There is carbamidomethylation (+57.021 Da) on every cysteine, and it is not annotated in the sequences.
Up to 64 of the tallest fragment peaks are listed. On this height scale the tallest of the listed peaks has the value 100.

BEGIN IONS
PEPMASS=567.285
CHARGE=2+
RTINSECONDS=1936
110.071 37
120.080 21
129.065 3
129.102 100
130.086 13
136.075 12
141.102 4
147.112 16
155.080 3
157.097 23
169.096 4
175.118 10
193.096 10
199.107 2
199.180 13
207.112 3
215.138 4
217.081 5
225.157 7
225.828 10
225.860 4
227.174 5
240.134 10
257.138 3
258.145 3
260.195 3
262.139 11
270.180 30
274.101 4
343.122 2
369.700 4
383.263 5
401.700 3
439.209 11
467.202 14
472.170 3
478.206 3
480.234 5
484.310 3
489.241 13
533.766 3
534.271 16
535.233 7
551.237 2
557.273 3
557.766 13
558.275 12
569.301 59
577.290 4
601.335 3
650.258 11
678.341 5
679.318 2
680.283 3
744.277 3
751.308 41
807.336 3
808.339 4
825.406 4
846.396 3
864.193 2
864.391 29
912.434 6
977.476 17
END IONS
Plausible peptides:
1) GVLLTDGSEKD (very high, 99%)
Formula: C47H80N12O20
Monoisotopic mass: 1132.5612 Da
Share of listed intensity explained: 51%
Bond coverage: 6 of 10
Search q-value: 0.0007
Source protein: SWI/SNF-related matrix-associated actin-dependent regulator of chromatin subfamily A member 4 (SMARCA4, P51532)
Species: Homo sapiens
Precursor neutral mass: 1132.555 Da
Specificity: one end was not made by the enzyme
Residues whose order the peaks leave open: G1-V2, G7-E9, K10-D11
Annotation:
mz,ion
129.102,a2
157.097,b2
199.180,int. LL-CO
215.138,int. LT
217.081,int. TD
227.174,int. LL
240.134,int. EK-H2O
258.145,int. EK
262.139,y2
270.180,b3
274.101,int. TDG
383.263,b4
480.234,y9-H2O++
484.310,b5
489.241,y9++
535.233,y5
558.275,prec-H2O++
650.258,y6
751.308,y7
864.391,y8
977.476,y9

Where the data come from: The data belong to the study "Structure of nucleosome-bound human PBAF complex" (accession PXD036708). The origin of the sample is Homo sapiens. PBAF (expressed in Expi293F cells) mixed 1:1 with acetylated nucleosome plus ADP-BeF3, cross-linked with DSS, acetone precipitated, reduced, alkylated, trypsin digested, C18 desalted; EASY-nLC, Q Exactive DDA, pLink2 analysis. Sample details: strain: Expi293F; material: purified recombinant PBAF complex bound to acetylated nucleosome; treatment: DSS cross-linking with ADP-BeF3. Cleavage enzyme: trypsin. Fragmentation: HCD; instrument: Q Exactive.